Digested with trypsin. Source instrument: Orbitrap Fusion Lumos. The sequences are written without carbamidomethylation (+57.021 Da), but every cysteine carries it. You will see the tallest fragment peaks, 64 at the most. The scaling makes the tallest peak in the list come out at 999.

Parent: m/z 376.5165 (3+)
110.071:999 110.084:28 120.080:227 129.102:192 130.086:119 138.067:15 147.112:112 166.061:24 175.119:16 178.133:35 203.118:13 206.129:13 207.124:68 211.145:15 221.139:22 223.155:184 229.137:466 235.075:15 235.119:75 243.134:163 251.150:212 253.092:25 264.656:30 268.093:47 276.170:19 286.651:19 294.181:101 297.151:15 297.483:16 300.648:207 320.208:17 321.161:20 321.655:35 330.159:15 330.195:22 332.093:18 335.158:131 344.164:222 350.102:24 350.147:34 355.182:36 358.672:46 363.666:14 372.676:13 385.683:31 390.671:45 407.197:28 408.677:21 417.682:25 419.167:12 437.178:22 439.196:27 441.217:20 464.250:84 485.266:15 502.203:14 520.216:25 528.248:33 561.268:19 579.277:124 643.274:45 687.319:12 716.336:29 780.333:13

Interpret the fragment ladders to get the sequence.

The neutral mass calculated from the precursor m/z 376.5165 and charge 3+ is 1126.528 Da.

y series from the C-terminal end, starting value H2O + H+ (19.018):
y1 147.112: +128.094 = K
y2 294.181: +147.069 = F
y3 441.217: +147.036 = M(+15.99)
y4 528.248: +87.031 = S
y5 643.274: +115.026 = D
y6 780.333: +137.059 = H
Spacing between the final y ion and MH+: 347.20 = an unresolved gap

b-ion series, N-terminus onward, starting at 1.007 (a proton):
b2 251.150: +250.143 = a gap that may be H + L/I (this step gives no order)
b4 485.266: +234.116 = a gap that may be A + Y, or F + S, or H + P (this step gives no order)
b6 687.319: +202.053 = a gap that may be D + S (this step gives no order)
From the end of the b ladder to the whole peptide (MH+, less water): 422.21 = an unresolved gap

The complement of y 780.333 lies 97.06 from b 251.150: P

The steps fix [250.143]PHDSM[Oxidation]FK, where a mass stands for residues that they leave open.

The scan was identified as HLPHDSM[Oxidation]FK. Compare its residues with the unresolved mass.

The gap of 250.143 is HL, calculated 250.143.
Its calculated mass is 1126.523 Da, and the precursor gives 1126.528.

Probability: 0.99
Assigned peaks: 147.112 y1; 294.181 y2; 441.217 y3; 528.248 y4; 643.274 y5; 780.333 y6; 390.671 y6++; 439.196 y7++; 251.150 b2; 485.266 b4; 243.134 b4++; 300.648 b5++; 687.319 b6; 344.164 b6++; 417.682 b7++; 129.102 y1-H2O; 130.086 y1-NH3; 276.170 y2-H2O; 464.250 y4-CH4SO; 579.277 y5-CH4SO; 716.336 y6-CH4SO; 358.672 y6-CH4SO++; 407.197 y7-CH4SO++; 330.195 b3-H2O; 335.158 b6-H2O++; 408.677 b7-H2O++; 223.155 a2; 320.208 a3; 355.182 precursor-CH4SO+++; 207.124 int(PH-CO); 211.145 int(LP); 235.075 int(SM[Oxidation]); 235.119 int(PH); 253.092 int(HD); 332.093 int(DSM[Oxidation]-H2O); 350.102 int(DSM[Oxidation]); 350.147 int(PHD); 437.178 int(PHDS); 110.071 immonium H; 120.080 immonium F